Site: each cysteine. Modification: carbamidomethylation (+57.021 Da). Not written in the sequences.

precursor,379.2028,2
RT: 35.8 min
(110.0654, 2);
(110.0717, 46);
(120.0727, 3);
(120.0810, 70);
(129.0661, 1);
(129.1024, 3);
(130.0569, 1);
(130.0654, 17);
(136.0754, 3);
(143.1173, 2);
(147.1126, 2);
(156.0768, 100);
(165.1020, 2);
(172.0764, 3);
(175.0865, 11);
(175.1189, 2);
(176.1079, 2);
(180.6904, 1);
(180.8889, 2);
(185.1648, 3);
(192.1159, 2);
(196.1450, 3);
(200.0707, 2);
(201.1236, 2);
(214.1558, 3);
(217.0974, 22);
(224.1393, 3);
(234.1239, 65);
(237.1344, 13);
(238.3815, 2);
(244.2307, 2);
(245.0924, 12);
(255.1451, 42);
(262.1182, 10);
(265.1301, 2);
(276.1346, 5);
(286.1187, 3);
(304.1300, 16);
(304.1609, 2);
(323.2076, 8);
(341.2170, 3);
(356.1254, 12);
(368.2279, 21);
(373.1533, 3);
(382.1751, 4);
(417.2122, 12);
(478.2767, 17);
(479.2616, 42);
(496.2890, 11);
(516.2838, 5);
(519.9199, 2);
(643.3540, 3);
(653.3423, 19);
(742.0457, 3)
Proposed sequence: NFQIVH
P(correct): 98%
Modifications: none
Calculated mass: 756.3919 Da
Error: -1.1 ppm
Matched intensity: 71%
Precursor neutral mass: 756.391 Da
Order not shown by the fragments: none
Interpreted peaks: 110.07 [imm. H], 120.08 [imm. F], 156.08 [y1+], 234.12 [a2+], 237.13 [y2-H2O+], 245.09 [b2-NH3+], 255.15 [y2+], 262.12 [b2+], 276.13 [int(FQ)], 341.22 [int(QIV)], 368.23 [y3+], 373.15 [b3-NH3+], 478.28 [y4-H2O+], 479.26 [y4-NH3+], 496.29 [y4+], 643.35 [y5+]

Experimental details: Taxon: Homo sapiens. Precursors were fragmented using HCD.